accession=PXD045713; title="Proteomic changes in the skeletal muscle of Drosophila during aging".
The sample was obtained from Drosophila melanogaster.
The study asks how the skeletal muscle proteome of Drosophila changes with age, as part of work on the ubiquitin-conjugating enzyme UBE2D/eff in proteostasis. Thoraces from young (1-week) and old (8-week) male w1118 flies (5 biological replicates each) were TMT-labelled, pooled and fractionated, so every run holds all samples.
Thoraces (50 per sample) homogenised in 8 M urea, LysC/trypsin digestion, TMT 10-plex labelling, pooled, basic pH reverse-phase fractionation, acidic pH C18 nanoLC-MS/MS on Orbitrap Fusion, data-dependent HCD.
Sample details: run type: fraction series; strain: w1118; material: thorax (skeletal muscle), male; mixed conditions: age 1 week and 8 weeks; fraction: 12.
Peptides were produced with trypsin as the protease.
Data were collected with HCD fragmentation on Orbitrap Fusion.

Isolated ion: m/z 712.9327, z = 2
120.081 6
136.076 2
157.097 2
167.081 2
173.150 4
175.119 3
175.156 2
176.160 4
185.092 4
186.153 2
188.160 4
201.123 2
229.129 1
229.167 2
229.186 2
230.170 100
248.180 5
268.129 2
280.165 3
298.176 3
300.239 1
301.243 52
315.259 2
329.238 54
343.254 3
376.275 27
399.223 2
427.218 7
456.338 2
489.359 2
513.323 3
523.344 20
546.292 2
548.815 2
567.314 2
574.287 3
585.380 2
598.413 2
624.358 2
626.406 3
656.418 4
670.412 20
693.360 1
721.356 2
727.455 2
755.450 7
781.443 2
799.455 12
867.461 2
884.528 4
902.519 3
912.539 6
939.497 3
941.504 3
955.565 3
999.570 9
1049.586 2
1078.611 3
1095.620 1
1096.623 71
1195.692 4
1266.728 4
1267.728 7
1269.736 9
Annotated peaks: 376.28 = y1 +K[+229.1629]; 523.34 = y2 +F; 670.41 = y3 +F; 799.46 = y4 +E; 912.54 = y5 +L; 999.57 = y6 +S; 1096.62 = y7 +P; 548.82 = y7++; 329.24 = b1 +[+229.1629]-V; 513.32 = b3 +PS; 626.41 = b4 +L; 755.45 = b5 +E; 902.52 = b6 +F; 1049.59 = b7 +F; 781.44 = y4-H2O; 1078.61 = y7-H2O; 301.24 = a1; 598.41 = a4; 727.46 = a5; 157.10 = internal PS-CO; 167.08 = internal PS-H2O; 185.09 = internal PS; 201.12 = internal SL; 280.17 = internal PSL-H2O; 298.18 = internal PSL; 427.22 = internal PSLE; 574.29 = internal PSLEF; 721.36 = internal PSLEFF; 120.08 = Imm-F; 230.17 = tag ion
Proposed peptide: [+229.1629]-VPSLEFFK[+229.1629] (almost certain, 99%)
Molecular formula: C64[13C]8H111N11[15N]2O16 | Explained intensity: 81% | Cleavages seen: 7 of 7 | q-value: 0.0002 | Precursor neutral mass: 1423.851 Da